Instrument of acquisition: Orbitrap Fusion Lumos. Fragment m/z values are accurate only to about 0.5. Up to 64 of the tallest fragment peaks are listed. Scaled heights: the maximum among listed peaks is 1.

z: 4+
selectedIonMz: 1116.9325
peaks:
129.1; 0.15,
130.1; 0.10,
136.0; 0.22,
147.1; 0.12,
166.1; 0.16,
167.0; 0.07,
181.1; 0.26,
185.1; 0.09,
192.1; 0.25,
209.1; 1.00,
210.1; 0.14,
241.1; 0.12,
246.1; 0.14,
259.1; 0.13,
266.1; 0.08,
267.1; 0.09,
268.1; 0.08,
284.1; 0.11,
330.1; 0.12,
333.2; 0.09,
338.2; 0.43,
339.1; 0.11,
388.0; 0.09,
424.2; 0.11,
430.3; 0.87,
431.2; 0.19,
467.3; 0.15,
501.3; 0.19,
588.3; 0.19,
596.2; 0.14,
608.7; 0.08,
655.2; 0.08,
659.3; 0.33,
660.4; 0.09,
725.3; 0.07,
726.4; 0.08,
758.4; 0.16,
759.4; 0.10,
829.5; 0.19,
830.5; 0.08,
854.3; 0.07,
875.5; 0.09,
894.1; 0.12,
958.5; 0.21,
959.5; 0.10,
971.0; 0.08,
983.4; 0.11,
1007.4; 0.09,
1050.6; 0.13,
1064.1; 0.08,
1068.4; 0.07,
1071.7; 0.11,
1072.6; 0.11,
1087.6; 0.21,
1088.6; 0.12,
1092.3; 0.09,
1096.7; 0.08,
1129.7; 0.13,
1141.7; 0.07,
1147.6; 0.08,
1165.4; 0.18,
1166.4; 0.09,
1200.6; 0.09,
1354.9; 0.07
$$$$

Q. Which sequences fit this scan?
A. AHEEEEEEEEENRDEEEGEAT[+79.9663]T[+79.9663]EEDDKEEAVASAPSVK
Confidence: near certain, 99%

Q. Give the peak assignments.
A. 147.1 (y1 +K), 246.1 (y2 +V), 333.2 (y3 +S), 430.3 (y4 +P), 501.3 (y5 +A), 588.3 (y6 +S), 659.3 (y7 +A), 758.4 (y8 +V), 829.5 (y9 +A), 958.5 (y10 +E), 1087.6 (y11 +E), 209.1 (b2 +AH), 338.2 (b3 +E), 467.3 (b4 +E), 596.2 (b5 +E), 725.3 (b6 +E), 854.3 (b7 +E), 983.4 (b8 +E), 1165.4 (b19^2), 1200.6 (b20^2 +A), 129.1 (y1-18), 894.1 (y17-98^2), 181.1 (a2), 1007.4 (b16^2 or b24^3), 431.2 (y4 M+1), 660.4 (y7 M+1), 830.5 (y9 M+1), 959.5 (y10 M+1), 1088.6 (y11 M+1)